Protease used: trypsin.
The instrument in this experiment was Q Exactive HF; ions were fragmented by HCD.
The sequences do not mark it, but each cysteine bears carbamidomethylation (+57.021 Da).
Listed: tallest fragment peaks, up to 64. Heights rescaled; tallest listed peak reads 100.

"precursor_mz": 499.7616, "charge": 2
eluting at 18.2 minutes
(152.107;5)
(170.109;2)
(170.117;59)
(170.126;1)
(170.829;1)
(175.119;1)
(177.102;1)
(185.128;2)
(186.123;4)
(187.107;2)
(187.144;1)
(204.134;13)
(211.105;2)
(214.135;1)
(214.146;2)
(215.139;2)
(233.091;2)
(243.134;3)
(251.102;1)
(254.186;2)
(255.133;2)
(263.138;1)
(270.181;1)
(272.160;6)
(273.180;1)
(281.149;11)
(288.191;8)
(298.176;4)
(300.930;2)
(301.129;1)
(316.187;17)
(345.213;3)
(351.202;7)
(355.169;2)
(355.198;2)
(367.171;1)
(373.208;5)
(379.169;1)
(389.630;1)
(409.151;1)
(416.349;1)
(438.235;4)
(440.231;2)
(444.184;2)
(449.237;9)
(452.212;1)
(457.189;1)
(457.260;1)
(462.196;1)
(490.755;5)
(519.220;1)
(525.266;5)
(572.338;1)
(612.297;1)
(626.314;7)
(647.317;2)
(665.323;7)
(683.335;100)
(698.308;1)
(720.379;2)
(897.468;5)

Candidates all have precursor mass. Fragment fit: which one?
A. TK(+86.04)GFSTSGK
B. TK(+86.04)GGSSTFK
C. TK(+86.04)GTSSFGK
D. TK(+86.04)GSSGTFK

Answer: C
The b and y ions that match come to 7 for A, 6 for B, 12 for C and 6 for D.

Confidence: 90%
Annotated peaks: 683.335 = y7, 316.187 = b2, 204.134 = y2, 281.149 = b5++, 449.237 = y8++, 288.191 = a2, 626.314 = y6, 665.323 = y7-H2O, 351.202 = y3, 272.160 = int K(+86.04)G, 490.755 = precursor-H2O++, 525.266 = y5, 897.468 = y8, 373.208 = b3, 186.123 = y2-H2O, 298.176 = b2-H2O, 438.235 = y4, 345.213 = a3, 440.231 = y8-H2O++, 211.105 = y4-NH3++, 355.198 = b3-H2O, 187.107 = y2-NH3, 263.138 = y5++